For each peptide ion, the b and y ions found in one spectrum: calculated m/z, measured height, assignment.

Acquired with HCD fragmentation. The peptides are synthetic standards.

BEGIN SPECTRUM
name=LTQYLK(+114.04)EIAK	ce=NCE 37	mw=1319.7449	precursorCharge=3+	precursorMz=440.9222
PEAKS
147.113,"999" y1
215.139,"420" b2
218.150,"929" y2
331.234,"480" y3
343.198,"170" b3
460.277,"819" y4
506.261,"150" b4
702.414,"619" y5
815.499,"350" y6
978.562,"440" y7
END SPECTRUM

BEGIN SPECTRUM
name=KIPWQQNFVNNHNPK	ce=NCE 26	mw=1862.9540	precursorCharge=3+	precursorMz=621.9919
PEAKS
242.186,"100" b2
244.166,"30" y2
358.208,"30" y3
362.180,"10" y6²⁺
495.267,"20" y4
521.777,"20" b8²⁺
542.270,"70" y9²⁺
606.299,"20" y10²⁺
609.310,"20" y5
670.329,"40" y11²⁺
723.353,"100" y6
763.368,"60" y12²⁺
811.895,"999" y13²⁺
822.422,"50" y7
868.437,"60" y14²⁺
895.478,"20" b7
969.490,"20" y8
1042.547,"20" b8
1083.533,"20" y9
1211.592,"10" y10
END SPECTRUM

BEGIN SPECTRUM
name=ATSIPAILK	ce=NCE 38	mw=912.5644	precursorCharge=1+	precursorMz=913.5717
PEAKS
147.113,"338" y1
173.092,"161" b2
260.124,"210" b3
260.197,"660" y2
373.208,"113" b4
373.281,"322" y3
444.318,"161" y4
470.261,"32" b5
541.298,"64" b6
541.371,"999" y5
741.487,"32" y7
END SPECTRUM

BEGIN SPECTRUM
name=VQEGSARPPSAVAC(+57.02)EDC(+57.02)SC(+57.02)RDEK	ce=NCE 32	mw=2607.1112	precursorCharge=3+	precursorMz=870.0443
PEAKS
147.113,"100" y1
228.134,"450" b2
276.155,"216" y2
357.177,"67" b3
391.182,"17" y3
477.692,"166" y7²⁺
535.206,"50" y8²⁺
540.775,"83" b11²⁺
590.309,"50" b12²⁺
599.727,"33" y9²⁺
679.742,"117" y10²⁺
707.314,"33" y5
715.261,"100" y11²⁺
728.369,"83" b7
794.346,"67" y6
892.356,"17" y15²⁺
940.882,"133" y16²⁺
954.377,"166" y7
1018.933,"33" y17²⁺
1054.451,"83" y18²⁺
1069.404,"166" y8
1080.543,"117" b11
1097.967,"50" y19²⁺
1126.478,"416" y20²⁺
1166.989,"350" b21²⁺
1179.612,"67" b12
1190.999,"999" y21²⁺
1198.446,"117" y9
1231.510,"100" b22²⁺
1250.649,"67" b13
1255.029,"50" y22²⁺
1358.477,"117" y10
1410.679,"17" b14
1429.514,"133" y11
1654.749,"67" b16
END SPECTRUM

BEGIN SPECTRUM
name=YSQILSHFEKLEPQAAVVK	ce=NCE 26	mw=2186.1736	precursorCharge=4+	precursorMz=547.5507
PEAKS
147.113,"110" y1
173.128,"140" y3²⁺
246.181,"40" y2
251.103,"270" b2
345.250,"20" y3
356.721,"200" y7²⁺
379.161,"50" b3
416.287,"20" y4
487.324,"70" y5
492.589,"20" b12³⁺
499.280,"30" y13³⁺
528.291,"90" y14³⁺
541.832,"40" y10²⁺
565.986,"170" y15³⁺
591.305,"20" b15³⁺
603.680,"420" y16³⁺
605.329,"50" b5
606.353,"30" y11²⁺
615.382,"30" y6
646.367,"370" y17³⁺
675.377,"999" y18³⁺
679.888,"110" y12²⁺
692.361,"30" b6
712.435,"250" y7
748.417,"40" y13²⁺
791.933,"100" y14²⁺
841.478,"50" y8
848.475,"190" y15²⁺
905.017,"120" y16²⁺
921.973,"40" b16²⁺
END SPECTRUM

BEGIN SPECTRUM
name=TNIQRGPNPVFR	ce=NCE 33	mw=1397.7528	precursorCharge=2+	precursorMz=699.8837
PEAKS
175.119,"955" y1
216.098,"888" b2
322.187,"200" y2
329.182,"222" b3
441.233,"200" b8²⁺
457.241,"67" b4
471.767,"89" y8²⁺
489.759,"244" b9²⁺
518.309,"333" y4
535.796,"89" y9²⁺
539.294,"44" b10²⁺
592.338,"89" y10²⁺
613.342,"311" b5
649.360,"111" y11²⁺
670.363,"155" b6
729.404,"266" y6
786.426,"999" y7
881.459,"799" b8
1077.580,"311" b10
1224.648,"377" b11
END SPECTRUM

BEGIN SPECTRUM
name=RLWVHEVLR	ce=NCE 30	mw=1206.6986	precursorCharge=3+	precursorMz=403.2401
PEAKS
175.119,"250" y1
228.640,"50" b3²⁺
270.192,"80" b2
288.203,"110" y2
327.190,"430" y5²⁺
346.703,"240" b5²⁺
376.724,"20" y6²⁺
387.271,"410" y3
411.224,"170" b6²⁺
456.272,"400" b3
460.759,"50" b7²⁺
469.764,"20" y7²⁺
516.314,"999" y4
526.306,"20" y8²⁺
555.340,"809" b4
653.373,"310" y5
692.399,"60" b5
752.441,"40" y6
938.521,"20" y7
END SPECTRUM